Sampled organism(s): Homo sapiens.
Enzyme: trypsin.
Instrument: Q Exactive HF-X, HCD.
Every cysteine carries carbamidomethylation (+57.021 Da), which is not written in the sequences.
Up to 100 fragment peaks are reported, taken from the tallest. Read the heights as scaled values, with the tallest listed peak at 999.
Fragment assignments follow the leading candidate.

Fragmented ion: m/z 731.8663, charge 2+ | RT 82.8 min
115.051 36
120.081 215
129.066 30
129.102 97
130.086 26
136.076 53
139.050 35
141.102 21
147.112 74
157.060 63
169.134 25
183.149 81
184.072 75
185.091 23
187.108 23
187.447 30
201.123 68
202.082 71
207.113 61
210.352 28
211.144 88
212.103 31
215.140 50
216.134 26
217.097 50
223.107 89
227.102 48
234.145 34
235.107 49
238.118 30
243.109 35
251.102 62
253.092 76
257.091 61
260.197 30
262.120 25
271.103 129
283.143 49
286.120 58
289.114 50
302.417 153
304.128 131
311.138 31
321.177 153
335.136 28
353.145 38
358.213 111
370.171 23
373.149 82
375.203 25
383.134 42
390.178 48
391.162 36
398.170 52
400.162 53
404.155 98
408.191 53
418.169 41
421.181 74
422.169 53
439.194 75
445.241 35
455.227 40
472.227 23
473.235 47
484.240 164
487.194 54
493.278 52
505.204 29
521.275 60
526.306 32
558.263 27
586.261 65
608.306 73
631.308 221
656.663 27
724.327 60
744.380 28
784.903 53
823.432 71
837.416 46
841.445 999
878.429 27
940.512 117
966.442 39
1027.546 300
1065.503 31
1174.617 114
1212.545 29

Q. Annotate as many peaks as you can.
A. 147.11 [y1 +K], 234.15 [y2 +S], 321.18 [y3 +S], 484.24 [y4 +Y], 631.31 [y5 +F], 841.45 [y7 +PI], 940.51 [y8 +V], 1027.55 [y9 +S], 1174.62 [y10 +F], 115.05 [b2 +GG], 202.08 [b3 +S], 289.11 [b4 +S], 129.10 [y1-H2O], 130.09 [y1-NH3], 216.13 [y2-H2O], 823.43 [y7-H2O], 184.07 [b3-H2O], 271.10 [b4-H2O], 418.17 [b5-H2O], 505.20 [b6-H2O], 183.15 [internal-PI-CO], 187.11 [internal-SV], 207.11 [internal-SF-CO], 211.14 [internal-PI], 217.10 [internal-SF-H2O], 223.11 [internal-YS-CO], 235.11 [internal-SF], 251.10 [internal-YS], 283.14 [internal-FY-CO], 311.14 [internal-FY], 358.21 [internal-PIF], 398.17 [internal-FYS], 521.28 [internal-PIFY], 608.31 [internal-PIFYS], 120.08 [imm. F], 136.08 [imm. Y]

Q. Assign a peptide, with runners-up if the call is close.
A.
  GGSSFSVPIFYSSK [99%]

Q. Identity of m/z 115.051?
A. m/z 115.051 is labelled b2, which refers to the first 2 residues (GG), charge 1+.

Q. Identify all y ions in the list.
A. y1, y2, y3, y4, y5, y7, y8, y9 and y10.

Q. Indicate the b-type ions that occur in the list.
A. b2, b3 and b4.

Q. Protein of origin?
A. Complement component C6 (C6, P13671), residues 275 to 288.